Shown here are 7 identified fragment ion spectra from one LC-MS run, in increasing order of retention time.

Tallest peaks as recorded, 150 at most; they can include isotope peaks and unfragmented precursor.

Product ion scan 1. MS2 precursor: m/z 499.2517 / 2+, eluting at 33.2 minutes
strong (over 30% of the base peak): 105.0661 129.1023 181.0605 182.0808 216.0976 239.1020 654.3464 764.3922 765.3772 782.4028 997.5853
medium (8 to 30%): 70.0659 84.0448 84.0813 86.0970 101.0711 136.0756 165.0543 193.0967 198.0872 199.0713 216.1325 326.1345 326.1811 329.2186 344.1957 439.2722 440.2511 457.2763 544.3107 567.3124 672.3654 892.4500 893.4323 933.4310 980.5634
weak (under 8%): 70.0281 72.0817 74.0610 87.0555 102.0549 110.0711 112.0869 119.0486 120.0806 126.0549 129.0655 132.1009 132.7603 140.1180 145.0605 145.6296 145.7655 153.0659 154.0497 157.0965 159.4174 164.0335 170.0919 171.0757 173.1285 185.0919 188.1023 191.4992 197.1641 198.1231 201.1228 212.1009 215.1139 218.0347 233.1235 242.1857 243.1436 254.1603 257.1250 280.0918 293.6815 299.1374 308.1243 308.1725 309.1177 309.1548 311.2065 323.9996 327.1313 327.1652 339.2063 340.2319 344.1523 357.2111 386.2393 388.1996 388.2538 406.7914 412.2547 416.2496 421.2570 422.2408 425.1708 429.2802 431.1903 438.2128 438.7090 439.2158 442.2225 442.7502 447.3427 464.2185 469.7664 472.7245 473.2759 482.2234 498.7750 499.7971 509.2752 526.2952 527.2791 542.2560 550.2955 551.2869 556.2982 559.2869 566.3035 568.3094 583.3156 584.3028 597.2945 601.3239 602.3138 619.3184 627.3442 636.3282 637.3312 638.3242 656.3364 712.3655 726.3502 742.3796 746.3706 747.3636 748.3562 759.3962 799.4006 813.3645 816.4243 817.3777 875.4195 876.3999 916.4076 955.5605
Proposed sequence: SQQSKISGY - high, 99%
Annotated peaks:
y1: 182.0808
y2: 239.1020
y3: 326.1345
y5: 567.3124
y6: 654.3464
y7: 782.4028
b2: 216.0976
b3: 344.1523
b4: 431.1903
b5: 559.2869
b6: 672.3654
b7: 759.3962
b8: 816.4243
y3-H2O: 308.1243
y6-H2O: 636.3282
y7-H2O: 764.3922
y7-NH3: 765.3772
y8-H2O: 892.4500
y8-NH3: 893.4323
b2-H2O: 198.0872
b2-NH3: 199.0713
b3-NH3: 327.1313
b5-NH3: 542.2560
b8-NH3: 799.4006
a2: 188.1023
internal-SG: 145.0605
internal-IS-CO: 173.1285
internal-SK-H2O: 198.1231
internal-IS: 201.1228
internal-SK: 216.1325
internal-KI: 242.1857
internal-QQ: 257.1250
internal-SKI-H2O: 311.2065
internal-SKI: 329.2186
internal-KISG: 386.2393
internal-SKIS: 416.2496
internal-QSKI: 457.2763
imm(Q-NH3): 84.0448
imm(K-NH3): 84.0813
imm(L/I): 86.0970
imm(Q): 101.0711
imm(Y): 136.0756
y6-H2O 13C: 637.3312

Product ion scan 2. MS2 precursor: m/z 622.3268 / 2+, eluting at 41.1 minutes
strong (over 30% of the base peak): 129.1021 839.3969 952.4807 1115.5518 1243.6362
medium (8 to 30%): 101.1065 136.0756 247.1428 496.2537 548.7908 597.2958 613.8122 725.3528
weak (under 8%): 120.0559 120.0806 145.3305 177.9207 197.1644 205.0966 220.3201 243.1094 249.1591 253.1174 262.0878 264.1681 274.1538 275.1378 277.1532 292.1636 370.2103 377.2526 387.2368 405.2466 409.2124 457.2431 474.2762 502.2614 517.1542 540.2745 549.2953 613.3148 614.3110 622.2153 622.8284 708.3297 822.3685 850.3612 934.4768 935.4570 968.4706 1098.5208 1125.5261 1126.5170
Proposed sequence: KYLNQTSRSF - high, 99%
Annotated peaks:
y2: 253.1174
y3: 409.2124
y4: 496.2537
y5: 597.2958
y6: 725.3528
y7: 839.3969
y8: 952.4807
y9: 1115.5518
b2: 292.1636
b3: 405.2466
y6-NH3: 708.3297
y7-NH3: 822.3685
y8-H2O: 934.4768
y8-NH3: 935.4570
y9-NH3: 1098.5208
b2-H2O: 274.1538
b2-NH3: 275.1378
b3-H2O: 387.2368
b4-NH3: 502.2614
a1: 101.1065
a2: 264.1681
a3: 377.2526
precursor-H2O^2: 613.3148
precursor-NH3^2: 613.8122
precursor: 1243.6362
internal-NQ: 243.1094
internal-YL-CO: 249.1591
internal-YL: 277.1532
imm(F): 120.0806
imm(Y): 136.0756
precursor-NH3^2 13C: 614.3110

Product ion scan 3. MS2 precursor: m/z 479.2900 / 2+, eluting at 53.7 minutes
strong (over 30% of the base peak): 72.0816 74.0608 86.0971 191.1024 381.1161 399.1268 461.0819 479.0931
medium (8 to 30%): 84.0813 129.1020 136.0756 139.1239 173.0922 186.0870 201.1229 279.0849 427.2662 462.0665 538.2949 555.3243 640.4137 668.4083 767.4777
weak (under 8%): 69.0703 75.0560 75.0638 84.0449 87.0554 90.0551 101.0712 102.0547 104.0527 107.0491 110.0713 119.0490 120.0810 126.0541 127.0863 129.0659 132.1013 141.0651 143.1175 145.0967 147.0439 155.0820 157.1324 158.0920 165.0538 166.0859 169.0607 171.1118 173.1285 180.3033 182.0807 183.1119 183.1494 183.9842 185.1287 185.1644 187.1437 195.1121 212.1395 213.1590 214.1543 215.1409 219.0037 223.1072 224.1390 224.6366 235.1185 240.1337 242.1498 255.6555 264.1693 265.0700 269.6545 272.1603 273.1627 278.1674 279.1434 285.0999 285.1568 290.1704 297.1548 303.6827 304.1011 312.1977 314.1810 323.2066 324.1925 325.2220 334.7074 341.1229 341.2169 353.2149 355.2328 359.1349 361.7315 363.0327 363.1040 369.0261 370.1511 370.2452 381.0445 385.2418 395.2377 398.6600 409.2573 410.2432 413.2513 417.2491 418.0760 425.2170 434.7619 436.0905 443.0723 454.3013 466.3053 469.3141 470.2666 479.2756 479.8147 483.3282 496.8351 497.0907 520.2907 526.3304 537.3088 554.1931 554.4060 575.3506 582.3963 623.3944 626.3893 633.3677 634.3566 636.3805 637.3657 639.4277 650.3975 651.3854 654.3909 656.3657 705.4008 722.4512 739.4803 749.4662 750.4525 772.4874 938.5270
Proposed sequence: GQKIQIVTA - high, 99%
Annotated peaks:
y1: 90.0551
y2: 191.1024
y3: 290.1704
y7: 772.4874
b2: 186.0870
b3: 314.1810
b4: 427.2662
b5: 555.3243
b5^2: 278.1674
b6: 668.4083
b6^2: 334.7074
b7: 767.4777
b8^2: 434.7619
y2-H2O: 173.0922
y3-H2O: 272.1603
y4-H2O: 385.2418
y6-H2O: 626.3893
b2-NH3: 169.0607
b3-NH3: 297.1548
b4-H2O: 409.2573
b4-NH3: 410.2432
b5-H2O: 537.3088
b5-NH3: 538.2949
b5-NH3^2: 269.6545
b6-H2O: 650.3975
b6-NH3: 651.3854
b7-H2O: 749.4662
b7-NH3: 750.4525
a2: 158.0920
a6: 640.4137
a7: 739.4803
internal-VT-CO: 173.1285
internal-VT-H2O: 183.1119
internal-IV-CO: 185.1644
internal-VT: 201.1229
internal-IV: 213.1590
internal-IQ-CO: 214.1543
internal-IQ: 242.1498
internal-QIV: 341.2169
internal-IQI: 355.2328
internal-QKI: 370.2452
internal-IQIV: 454.3013
internal-KIQI: 483.3282
imm(V): 72.0816
imm(T): 74.0608
imm(Q-NH3): 84.0449
imm(K-NH3): 84.0813
imm(L/I): 86.0971
imm(Q): 101.0712
imm(T) 13C: 75.0638
y3-H2O 13C: 273.1627

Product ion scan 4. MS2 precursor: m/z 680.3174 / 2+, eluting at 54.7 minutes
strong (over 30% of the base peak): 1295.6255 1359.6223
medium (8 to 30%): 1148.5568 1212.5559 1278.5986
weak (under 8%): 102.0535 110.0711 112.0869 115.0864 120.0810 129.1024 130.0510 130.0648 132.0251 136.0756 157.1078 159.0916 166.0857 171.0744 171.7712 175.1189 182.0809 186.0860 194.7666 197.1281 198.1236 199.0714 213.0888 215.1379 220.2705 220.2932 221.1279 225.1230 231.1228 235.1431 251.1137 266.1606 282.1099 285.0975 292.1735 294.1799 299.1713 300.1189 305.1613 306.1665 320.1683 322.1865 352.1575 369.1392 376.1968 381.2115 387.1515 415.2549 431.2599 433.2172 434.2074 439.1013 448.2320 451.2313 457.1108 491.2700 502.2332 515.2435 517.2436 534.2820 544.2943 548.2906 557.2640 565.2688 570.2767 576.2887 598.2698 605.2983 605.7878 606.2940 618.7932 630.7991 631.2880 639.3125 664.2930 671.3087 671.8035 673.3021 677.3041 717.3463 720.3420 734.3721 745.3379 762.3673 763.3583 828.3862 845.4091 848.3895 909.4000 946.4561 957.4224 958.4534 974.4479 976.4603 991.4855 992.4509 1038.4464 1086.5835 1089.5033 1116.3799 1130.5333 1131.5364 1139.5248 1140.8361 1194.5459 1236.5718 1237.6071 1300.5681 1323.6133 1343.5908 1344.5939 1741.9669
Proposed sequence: RYQQWM(+15.99)ERF - fairly high, 90%
Annotated peaks:
y1: 166.0857
y2: 322.1865
y3: 451.2313
y4: 598.2698
b2: 320.1683
b3: 448.2320
b4: 576.2887
b5: 762.3673
b6: 909.4000
b7: 1038.4464
b8: 1194.5459
y2-NH3: 305.1613
y3-H2O: 433.2172
y3-NH3: 434.2074
y5-CH4SO: 720.3420
y7-CH4SO: 976.4603
y8-CH4SO: 1139.5248
b5-NH3: 745.3379
b6-CH4SO: 845.4091
b7-CH4SO: 974.4479
a2: 292.1735
a4: 548.2906
a5: 734.3721
precursor-H2O^2: 671.3087
precursor-NH3^2: 671.8035
precursor: 1359.6223
imm(E): 102.0535
imm(R-NH3): 112.0869
imm(F): 120.0810
imm(Y): 136.0756
imm(W): 159.0916
y2-NH3 13C: 306.1665

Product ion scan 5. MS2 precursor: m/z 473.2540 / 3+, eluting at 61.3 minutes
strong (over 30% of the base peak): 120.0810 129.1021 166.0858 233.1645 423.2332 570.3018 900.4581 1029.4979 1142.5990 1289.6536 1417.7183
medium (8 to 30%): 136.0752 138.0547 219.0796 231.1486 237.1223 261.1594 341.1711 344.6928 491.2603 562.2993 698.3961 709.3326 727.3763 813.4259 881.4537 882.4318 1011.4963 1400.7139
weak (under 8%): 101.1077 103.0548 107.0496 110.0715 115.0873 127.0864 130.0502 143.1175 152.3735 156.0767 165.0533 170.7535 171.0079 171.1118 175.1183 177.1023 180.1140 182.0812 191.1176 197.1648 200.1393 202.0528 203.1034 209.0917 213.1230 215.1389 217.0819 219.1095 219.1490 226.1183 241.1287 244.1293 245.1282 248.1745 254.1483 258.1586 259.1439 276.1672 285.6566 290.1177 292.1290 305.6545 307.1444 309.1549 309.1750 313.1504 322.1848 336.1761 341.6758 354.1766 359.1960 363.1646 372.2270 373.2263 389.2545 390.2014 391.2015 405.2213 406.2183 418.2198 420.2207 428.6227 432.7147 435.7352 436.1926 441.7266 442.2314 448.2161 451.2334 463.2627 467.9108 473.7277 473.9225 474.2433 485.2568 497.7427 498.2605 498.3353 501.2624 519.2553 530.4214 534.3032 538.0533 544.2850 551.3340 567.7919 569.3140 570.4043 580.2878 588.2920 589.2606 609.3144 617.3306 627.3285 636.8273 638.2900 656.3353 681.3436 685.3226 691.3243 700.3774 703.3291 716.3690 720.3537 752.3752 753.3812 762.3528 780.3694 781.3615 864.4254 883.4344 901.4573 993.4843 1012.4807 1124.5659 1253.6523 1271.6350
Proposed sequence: KFIESDKFTRF - high, 99%
Annotated peaks:
y1: 166.0858
y2: 322.1848
y3: 423.2332
y4: 570.3018
y4^2: 285.6566
y5: 698.3961
y6: 813.4259
y7: 900.4581
y8: 1029.4979
y9: 1142.5990
y10: 1289.6536
b2: 276.1672
b3: 389.2545
b6: 720.3537
b8^2: 498.2605
y3-H2O: 405.2213
y7-H2O: 882.4318
y7-H2O^2: 441.7266
y8-H2O: 1011.4963
y8-NH3: 1012.4807
y9-H2O: 1124.5659
y10-H2O: 1271.6350
y10-NH3^2: 636.8273
b2-H2O: 258.1586
b2-NH3: 259.1439
b3-NH3: 372.2270
b4-NH3: 501.2624
b5-NH3: 588.2920
b6-NH3: 703.3291
a1: 101.1077
a2: 248.1745
internal-ES: 217.0819
internal-FI-CO: 233.1645
internal-DK: 244.1293
internal-FI: 261.1594
internal-FIE: 390.2014
imm(F): 120.0810
internal-FIE 13C: 391.2015
y7-H2O^2 13C: 442.2314
y7-H2O 13C: 883.4344
y7 13C: 901.4573

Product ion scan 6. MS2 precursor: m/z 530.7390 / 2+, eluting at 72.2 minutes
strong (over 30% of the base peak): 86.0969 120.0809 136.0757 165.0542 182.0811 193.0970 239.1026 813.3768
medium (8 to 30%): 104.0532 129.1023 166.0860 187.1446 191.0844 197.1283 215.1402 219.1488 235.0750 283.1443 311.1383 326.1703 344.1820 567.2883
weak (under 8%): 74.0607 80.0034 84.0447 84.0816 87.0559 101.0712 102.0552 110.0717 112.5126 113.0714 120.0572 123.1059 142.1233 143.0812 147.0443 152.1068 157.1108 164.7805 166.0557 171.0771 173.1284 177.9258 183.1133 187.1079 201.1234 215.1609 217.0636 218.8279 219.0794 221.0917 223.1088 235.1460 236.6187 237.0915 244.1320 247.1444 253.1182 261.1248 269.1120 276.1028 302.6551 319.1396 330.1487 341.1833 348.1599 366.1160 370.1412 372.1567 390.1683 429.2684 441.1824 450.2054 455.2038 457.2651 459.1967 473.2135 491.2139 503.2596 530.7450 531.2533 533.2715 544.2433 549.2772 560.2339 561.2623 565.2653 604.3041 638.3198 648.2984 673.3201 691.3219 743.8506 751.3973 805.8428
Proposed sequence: LTEIM(+15.99)SMGY - high, 99%
Annotated peaks:
y1: 182.0811
y2: 239.1026
y3: 370.1412
b2: 215.1402
b3: 344.1820
b4: 457.2651
b5: 604.3041
b6: 691.3219
y2-H2O: 221.0917
b2-H2O: 197.1283
b3-H2O: 326.1703
b6-H2O: 673.3201
a2: 187.1446
a4: 429.2684
internal-SM-CO: 191.0844
internal-M(+15.99)S-H2O: 217.0636
internal-SM: 219.0794
internal-M(+15.99)S: 235.0750
internal-IM(+15.99): 261.1248
internal-SMG: 276.1028
internal-IM(+15.99)S-H2O: 330.1487
internal-IM(+15.99)S: 348.1599
internal-M(+15.99)SM: 366.1160
internal-EIM(+15.99)-H2O: 372.1567
internal-EIM(+15.99): 390.1683
internal-TEIM(+15.99): 491.2139
imm(T): 74.0607
imm(E-H2O): 84.0447
imm(L/I): 86.0969
imm(E): 102.0552
imm(M): 104.0532
imm(Y): 136.0757

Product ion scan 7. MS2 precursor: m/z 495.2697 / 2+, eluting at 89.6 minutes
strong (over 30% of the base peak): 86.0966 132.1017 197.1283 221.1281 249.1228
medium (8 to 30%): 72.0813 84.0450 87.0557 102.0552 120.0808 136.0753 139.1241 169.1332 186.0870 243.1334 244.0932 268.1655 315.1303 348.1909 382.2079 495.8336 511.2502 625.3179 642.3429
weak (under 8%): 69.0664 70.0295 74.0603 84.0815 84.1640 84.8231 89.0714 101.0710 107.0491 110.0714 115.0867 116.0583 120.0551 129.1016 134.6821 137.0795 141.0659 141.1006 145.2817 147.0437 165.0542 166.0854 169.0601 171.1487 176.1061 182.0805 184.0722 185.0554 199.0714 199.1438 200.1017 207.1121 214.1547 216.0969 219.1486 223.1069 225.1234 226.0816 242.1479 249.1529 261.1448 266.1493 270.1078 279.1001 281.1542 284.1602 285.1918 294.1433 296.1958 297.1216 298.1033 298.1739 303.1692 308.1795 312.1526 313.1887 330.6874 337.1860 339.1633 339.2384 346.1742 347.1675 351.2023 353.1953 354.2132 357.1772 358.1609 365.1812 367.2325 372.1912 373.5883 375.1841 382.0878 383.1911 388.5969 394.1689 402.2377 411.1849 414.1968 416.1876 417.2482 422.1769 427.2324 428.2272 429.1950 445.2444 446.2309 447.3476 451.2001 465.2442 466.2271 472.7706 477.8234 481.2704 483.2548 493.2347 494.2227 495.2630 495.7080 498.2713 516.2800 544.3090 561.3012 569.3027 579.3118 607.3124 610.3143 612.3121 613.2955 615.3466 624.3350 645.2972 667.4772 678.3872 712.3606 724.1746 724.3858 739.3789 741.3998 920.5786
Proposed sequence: TFVPVANEL - high, 99%
Annotated peaks:
y1: 132.1017
y2: 261.1448
y3: 375.1841
y4: 446.2309
y6: 642.3429
y7: 741.3998
b2: 249.1228
b3: 348.1909
b4: 445.2444
b5: 544.3090
b6: 615.3466
y2-H2O: 243.1334
y3-H2O: 357.1772
y3-NH3: 358.1609
y4-NH3: 429.1950
y6-H2O: 624.3350
y6-NH3: 625.3179
y7-NH3: 724.3858
b4-H2O: 427.2324
b7-NH3: 712.3606
a1: 74.0603
a2: 221.1281
a4: 417.2482
internal-VP-CO: 169.1332
internal-AN: 186.0870
internal-VP: 197.1283
internal-NE-CO: 216.0969
internal-NE-H2O: 226.0816
internal-NE: 244.0932
internal-PVA: 268.1655
internal-VPV: 296.1958
internal-ANE: 315.1303
internal-VPVA: 367.2325
internal-PVAN: 382.2079
internal-VANE: 414.1968
internal-PVANE: 511.2502
imm(V): 72.0813
imm(E-H2O): 84.0450
imm(L/I): 86.0966
imm(N): 87.0557
imm(E): 102.0552
imm(F): 120.0808

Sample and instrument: The biological material was derived from Homo sapiens. Sample conditions: extract: MHC class I immunoprecipitated peptides. The samples were not digested with a protease. The instrument used was orbitrap.